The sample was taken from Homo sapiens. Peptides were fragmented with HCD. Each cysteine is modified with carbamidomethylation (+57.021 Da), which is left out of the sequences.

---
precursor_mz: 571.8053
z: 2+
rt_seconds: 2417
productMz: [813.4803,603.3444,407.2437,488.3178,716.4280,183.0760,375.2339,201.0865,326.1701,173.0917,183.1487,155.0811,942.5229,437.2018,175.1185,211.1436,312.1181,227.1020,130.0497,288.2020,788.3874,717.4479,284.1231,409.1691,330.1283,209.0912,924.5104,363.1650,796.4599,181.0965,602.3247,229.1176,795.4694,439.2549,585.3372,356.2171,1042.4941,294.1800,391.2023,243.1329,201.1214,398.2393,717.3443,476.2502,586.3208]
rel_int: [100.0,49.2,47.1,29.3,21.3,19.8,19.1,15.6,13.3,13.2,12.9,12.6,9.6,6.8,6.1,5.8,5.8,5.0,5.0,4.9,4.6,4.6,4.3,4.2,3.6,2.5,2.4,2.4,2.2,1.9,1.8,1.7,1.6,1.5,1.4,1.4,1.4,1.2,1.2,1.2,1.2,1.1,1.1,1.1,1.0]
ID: EAEPLDLSLR (secure, 99%)
PTMs: none | Molecular formula: C49H83N13O18 | Calculated mass: 1141.5979 Da | Share of listed intensity explained: 88% | Protein match: Zinc finger protein 219 (ZNF219, Q9P2Y4) | Organism: Homo sapiens | Stretches of unproven order: E1-A2
Peaks accounted for: 813.4803 [y7+], 603.3444 [y5+], 407.2437 [y7++], 488.3178 [y4+], 716.4280 [y6+], 183.0760 [b2-H2O+], 375.2339 [y3+], 201.0865 [b2+], 326.1701 [int PLD], 173.0917 [a2+], 183.1487 [int PL-CO], 942.5229 [y8+], 175.1185 [y1+], 211.1436 [int PL], 312.1181 [b3-H2O+], 227.1020 [int EP], 288.2020 [y2+], 409.1691 [b4-H2O+], 330.1283 [b3+], 209.0912 [int EP-H2O], 924.5104 [y8-H2O+], 796.4599 [y7-NH3+], 229.1176 [int LD], 795.4694 [y7-H2O+], 439.2549 [int PLDL], 585.3372 [y5-H2O+], 201.1214 [int LS], 398.2393 [y7-H2O++], 586.3208 [y5-NH3+]